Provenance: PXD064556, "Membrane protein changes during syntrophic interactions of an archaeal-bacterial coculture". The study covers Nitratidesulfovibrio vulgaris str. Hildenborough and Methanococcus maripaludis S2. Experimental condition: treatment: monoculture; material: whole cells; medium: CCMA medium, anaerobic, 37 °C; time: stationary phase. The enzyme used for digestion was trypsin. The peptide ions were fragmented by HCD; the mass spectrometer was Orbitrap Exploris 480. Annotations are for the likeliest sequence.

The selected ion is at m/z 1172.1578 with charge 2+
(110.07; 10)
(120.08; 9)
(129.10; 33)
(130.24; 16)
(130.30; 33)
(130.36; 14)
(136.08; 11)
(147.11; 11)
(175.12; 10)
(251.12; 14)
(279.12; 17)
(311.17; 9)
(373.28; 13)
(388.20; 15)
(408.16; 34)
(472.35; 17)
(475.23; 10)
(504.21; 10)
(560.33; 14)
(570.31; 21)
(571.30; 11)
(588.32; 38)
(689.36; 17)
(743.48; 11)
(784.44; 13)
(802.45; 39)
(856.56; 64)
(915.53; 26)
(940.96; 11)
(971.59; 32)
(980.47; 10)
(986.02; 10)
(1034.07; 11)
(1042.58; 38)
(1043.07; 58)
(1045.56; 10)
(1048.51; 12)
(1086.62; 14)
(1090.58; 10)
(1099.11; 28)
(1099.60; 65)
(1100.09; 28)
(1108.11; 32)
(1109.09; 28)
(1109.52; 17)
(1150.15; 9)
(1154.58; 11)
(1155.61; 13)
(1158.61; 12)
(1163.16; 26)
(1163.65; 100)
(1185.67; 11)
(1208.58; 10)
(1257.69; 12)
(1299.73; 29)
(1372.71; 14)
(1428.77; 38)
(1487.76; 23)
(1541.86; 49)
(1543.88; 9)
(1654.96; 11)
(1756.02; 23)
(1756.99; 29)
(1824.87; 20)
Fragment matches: 147.11 = y1 | 373.28 = y3 | 472.35 = y4 | 743.48 = y6 | 856.56 = y7 | 971.59 = y8 | 1086.62 = y9 | 1185.67 = y10 | 1299.73 = y11 | 1428.77 = y12 | 1541.86 = y13 | 1654.96 = y14 | 1756.02 = y15 | 1042.58 = y18(2+) | 1108.11 = y19(2+) | 388.20 = b3 | 475.23 = b4 | 588.32 = b5 | 689.36 = b6 | 802.45 = b7 | 915.53 = b8 | 1158.61 = b10 | 1257.69 = b11 | 1372.71 = b12 | 1487.76 = b13 | 986.02 = b17(2+) | 1099.11 = b19(2+) | 129.10 = y1-H2O | 1034.07 = y18-NH3(2+) | 1099.60 = y19-NH3(2+) | 570.31 = b5-H2O | 571.30 = b5-NH3 | 784.44 = b7-H2O | 1090.58 = b19-NH3(2+) | 560.33 = a5 | 1163.16 = precursor-H2O(2+) | 1163.65 = precursor-NH3(2+)
Hits:
- KMQSITILENVDDIRDVLLK | confident
Elemental formula: C102H179N27O33S; Explained intensity: 67%; Backbone bonds with an ion: 17 of 19; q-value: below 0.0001; Protein match: Flavoprotein related protein (MMP1167, Q6LY26); Location: 160-179; Species: Methanococcus maripaludis; Order taken from the database: R15-D16